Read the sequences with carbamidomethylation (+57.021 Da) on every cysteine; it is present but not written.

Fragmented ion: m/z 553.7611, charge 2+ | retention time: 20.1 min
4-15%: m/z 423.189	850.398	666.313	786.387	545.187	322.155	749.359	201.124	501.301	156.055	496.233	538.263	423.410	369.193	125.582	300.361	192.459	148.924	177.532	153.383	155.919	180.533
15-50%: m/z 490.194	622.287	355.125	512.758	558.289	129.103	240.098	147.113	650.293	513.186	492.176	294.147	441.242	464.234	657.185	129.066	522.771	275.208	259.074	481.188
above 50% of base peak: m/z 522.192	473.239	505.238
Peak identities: 147.113 [y1 +K] | 294.147 [y2 +M(ox)] | 423.189 [y3 +E] | 622.287 [y5 +AQ] | 850.398 [y7 +DI] | 129.103 [y1-H2O] | 558.289 [y5-CH4SO] | 240.098 [b2-NH3] | 355.125 [b3-NH3] | 538.263 [b5-H2O] | 666.313 [b6-H2O]
Likeliest peptide: QQDIAQEM(ox)K (0.99)
Modified residues: oxidation on M8 | Error: +0.2 ppm | Intensity explained: 26% | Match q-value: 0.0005 | From protein: DNA double-strand break repair Rad50 ATPase (EHI_133530, C4M1L7) | Precursor neutral mass: 1105.508 Da | Stretches of unproven order: D3-I4, A5-Q6

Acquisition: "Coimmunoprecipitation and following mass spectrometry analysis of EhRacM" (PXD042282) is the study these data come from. Species of origin: Entamoeba histolytica HM-1:IMSS. The study asks which proteins bind the Rho small GTPase EhRacM, a negative regulator of macropinocytosis in Entamoeba histolytica. HA-tagged EhRacM and an empty HA vector (mock) were expressed in trophozoites, crosslinked, and immunoprecipitated with anti-HA. Three independent co-IP pairs were analysed by shotgun proteomics. Sample details: strain: HM-1:IMSS; material: trophozoites; genotype: HA-EhRacM overexpression; treatment: DSP crosslinking; medium: BIS medium; extract: anti-HA co-immunoprecipitation eluate. Peptides were produced with trypsin as the protease. Data acquired on Orbitrap Fusion Lumos.